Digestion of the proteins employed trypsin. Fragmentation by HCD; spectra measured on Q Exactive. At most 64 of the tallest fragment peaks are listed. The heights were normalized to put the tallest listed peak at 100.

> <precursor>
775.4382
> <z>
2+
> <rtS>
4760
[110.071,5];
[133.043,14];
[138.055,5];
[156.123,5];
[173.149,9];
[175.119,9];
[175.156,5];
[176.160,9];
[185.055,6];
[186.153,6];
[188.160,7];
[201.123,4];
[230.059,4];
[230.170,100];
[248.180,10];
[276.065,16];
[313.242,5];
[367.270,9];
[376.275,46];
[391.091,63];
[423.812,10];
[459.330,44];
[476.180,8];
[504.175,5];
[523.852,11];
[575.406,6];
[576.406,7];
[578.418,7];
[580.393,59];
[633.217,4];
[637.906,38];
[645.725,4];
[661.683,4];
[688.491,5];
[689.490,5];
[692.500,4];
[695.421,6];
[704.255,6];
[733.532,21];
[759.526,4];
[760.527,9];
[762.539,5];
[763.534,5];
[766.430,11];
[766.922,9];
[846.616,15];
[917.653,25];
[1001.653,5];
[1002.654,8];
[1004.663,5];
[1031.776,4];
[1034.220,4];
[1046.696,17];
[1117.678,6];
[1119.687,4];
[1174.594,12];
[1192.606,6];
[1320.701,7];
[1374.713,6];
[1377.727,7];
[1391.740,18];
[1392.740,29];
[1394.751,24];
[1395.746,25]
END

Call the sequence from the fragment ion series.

Taking the precursor at m/z 775.4382 with its charge of 2+, we get a neutral mass of 1548.862 Da.

Series: y; read from: C-terminus; start: water plus a proton (19.018):
y1 376.275: +357.257 = K(+229.16)
y2 733.532: +357.257 = K(+229.16)
y3 846.616: +113.084 = L/I
y4 917.653: +71.037 = A
y5 1046.696: +129.043 = E
Interval from the last y ion to the full peptide (MH+): 503.17 = residues not identified by this step

b ions read from the N-terminal end; the starting point is a proton (1.007):
b2 276.065: +275.058 = possibly C(+57.02) + D
b3 391.091: +115.026 = D
b4 504.175: +113.084 = L/I
b5 633.217: +129.042 = E
b6 704.255: +71.038 = A
b8 1174.594: +470.339 = possibly K(+229.16) + L/I
MH+ minus water minus the last b ion: 357.26 = K(+229.16)

The steps fix [gap 275.058]DLEALK[TMT6plex]K[TMT6plex], where a mass stands for residues that they leave open. L is written for L/I.

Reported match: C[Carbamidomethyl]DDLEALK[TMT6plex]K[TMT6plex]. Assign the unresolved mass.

- C[Carbamidomethyl]D: calculated 275.058, observed 275.058
Calculated mass 1548.859 Da; observed 1548.862 Da.

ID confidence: very high, 99%
Ions assigned:
- whole tag, 230.170
- b3, 391.091
- y6++, 580.393
- y1, 376.275
- y4++, 459.330
- y7++, 637.906
- y4, 917.653
- y2, 733.532
- y5, 1046.696
- b2, 276.065
- y3, 846.616
- a1, 133.043
- b8, 1174.594
- y5++, 523.852
- parent-H2O++, 766.430
- parent-NH3++, 766.922
- a4, 476.180
- y8++, 695.421
- b6, 704.255
- b4, 504.175
- b5, 633.217